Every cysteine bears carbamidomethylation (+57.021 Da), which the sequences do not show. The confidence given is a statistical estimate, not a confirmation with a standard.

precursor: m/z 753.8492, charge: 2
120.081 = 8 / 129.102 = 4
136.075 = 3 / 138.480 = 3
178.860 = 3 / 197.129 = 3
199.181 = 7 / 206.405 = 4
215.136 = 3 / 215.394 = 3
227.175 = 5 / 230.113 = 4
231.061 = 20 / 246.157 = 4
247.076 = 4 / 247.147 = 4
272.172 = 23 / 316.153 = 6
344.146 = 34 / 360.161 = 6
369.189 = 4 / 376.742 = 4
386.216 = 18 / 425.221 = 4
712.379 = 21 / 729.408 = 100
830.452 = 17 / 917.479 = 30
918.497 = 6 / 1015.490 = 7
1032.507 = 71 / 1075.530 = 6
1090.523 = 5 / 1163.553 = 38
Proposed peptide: DDLMDSTPFVRPN
Estimated probability: 0.99
Theoretical neutral mass: 1505.6820 Da
Error: +1.2 ppm
Matched intensity: 81%
Cleavages seen: 8 of 12
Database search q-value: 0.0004
Observed mass: 1505.684 Da
Termini: one end was not made by the enzyme
Order not fixed by the main ion series: P8-V10, P12-N13
What each peak is: {"230.113": "y2", "386.216": "y3", "729.408": "y6", "830.452": "y7", "917.479": "y8", "1032.507": "y9", "1163.553": "y10", "231.061": "b2", "344.146": "b3", "369.189": "y3-NH3", "712.379": "y6-NH3", "1015.490": "y9-NH3", "316.153": "a3", "247.076": "int. MD", "247.147": "int. FV", "360.161": "int. DLM", "120.081": "Imm-F"}

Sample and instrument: Species listed for the study: Spodoptera frugiperda and Trichoplusia ni. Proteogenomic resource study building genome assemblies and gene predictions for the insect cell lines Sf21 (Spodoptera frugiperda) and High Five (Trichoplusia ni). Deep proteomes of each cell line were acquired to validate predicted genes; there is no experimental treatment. The sample: strain: High Five; material: cells; extract: tryptic peptides, high pH reversed-phase prefractionated; method: MaxQuant Andromeda peak list, HCD FTMS. Digestion protease: trypsin. Fragment peaks have been charge-reduced to 1+ wherever their charge could be determined.